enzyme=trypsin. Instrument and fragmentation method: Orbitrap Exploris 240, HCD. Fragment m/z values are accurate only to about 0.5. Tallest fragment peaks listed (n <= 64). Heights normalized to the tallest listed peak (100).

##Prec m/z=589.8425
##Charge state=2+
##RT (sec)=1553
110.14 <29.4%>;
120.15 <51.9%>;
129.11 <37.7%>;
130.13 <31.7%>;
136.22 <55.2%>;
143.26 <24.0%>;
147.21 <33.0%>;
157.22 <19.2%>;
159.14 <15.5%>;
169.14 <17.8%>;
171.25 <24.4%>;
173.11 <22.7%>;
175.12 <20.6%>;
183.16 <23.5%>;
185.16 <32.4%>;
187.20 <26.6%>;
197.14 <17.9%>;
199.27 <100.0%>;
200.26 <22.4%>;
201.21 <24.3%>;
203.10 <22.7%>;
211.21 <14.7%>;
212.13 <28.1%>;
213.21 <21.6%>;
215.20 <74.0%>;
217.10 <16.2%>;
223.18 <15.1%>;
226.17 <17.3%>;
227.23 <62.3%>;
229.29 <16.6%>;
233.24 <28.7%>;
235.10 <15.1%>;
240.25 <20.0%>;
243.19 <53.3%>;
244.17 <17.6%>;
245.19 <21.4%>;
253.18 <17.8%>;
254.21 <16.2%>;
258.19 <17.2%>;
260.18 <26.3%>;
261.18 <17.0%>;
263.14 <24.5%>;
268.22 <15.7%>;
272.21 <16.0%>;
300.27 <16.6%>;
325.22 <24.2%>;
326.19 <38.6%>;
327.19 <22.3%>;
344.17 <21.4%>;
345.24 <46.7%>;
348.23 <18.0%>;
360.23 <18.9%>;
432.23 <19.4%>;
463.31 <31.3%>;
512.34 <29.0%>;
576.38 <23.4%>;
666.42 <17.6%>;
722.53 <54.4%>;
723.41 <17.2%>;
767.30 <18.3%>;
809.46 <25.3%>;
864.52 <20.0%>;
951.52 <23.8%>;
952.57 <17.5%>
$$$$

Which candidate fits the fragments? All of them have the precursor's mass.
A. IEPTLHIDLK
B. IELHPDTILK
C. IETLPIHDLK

Chosen: C (IETLPIHDLK). Matching the b and y ions to the spectrum gives 3 for A, 4 for B and 6 for C.

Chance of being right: 99%
What each peak is: 215.20 -> a2; 722.53 -> y6; 243.19 -> b2; 326.19 -> b3-18; 129.11 -> y1-18; 147.21 -> y1; 110.14 -> imm H; 512.34 -> y4; 260.18 -> y2; 344.17 -> b3; 723.41 -> y6 iso1